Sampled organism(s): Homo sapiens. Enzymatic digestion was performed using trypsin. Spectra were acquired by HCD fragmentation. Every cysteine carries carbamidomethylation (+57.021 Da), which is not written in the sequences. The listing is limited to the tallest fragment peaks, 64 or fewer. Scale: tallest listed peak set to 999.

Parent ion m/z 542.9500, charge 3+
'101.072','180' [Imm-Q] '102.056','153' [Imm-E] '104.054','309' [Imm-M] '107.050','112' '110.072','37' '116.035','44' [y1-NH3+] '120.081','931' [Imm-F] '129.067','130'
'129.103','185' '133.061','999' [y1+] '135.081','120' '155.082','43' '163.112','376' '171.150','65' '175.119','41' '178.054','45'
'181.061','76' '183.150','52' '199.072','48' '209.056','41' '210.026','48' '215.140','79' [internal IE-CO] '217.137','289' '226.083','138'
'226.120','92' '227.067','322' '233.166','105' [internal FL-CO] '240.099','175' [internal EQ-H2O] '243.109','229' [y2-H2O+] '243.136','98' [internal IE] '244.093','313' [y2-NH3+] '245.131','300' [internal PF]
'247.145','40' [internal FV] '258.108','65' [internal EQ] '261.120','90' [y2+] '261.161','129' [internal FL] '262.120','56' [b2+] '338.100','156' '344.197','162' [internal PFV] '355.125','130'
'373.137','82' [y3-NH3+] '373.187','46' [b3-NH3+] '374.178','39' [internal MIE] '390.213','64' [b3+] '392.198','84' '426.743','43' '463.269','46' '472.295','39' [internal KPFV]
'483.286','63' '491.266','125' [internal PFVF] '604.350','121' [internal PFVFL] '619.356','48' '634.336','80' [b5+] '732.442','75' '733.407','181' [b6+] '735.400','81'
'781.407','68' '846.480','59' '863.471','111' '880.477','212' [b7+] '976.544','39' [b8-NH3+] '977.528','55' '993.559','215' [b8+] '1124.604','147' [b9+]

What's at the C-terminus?
Asparagine (N).

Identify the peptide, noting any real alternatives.
FNKPFVFLMIEQN - firm, 99%

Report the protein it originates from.
Alpha-1-antitrypsin (SERPINA1, P01009), residues 390 to 402.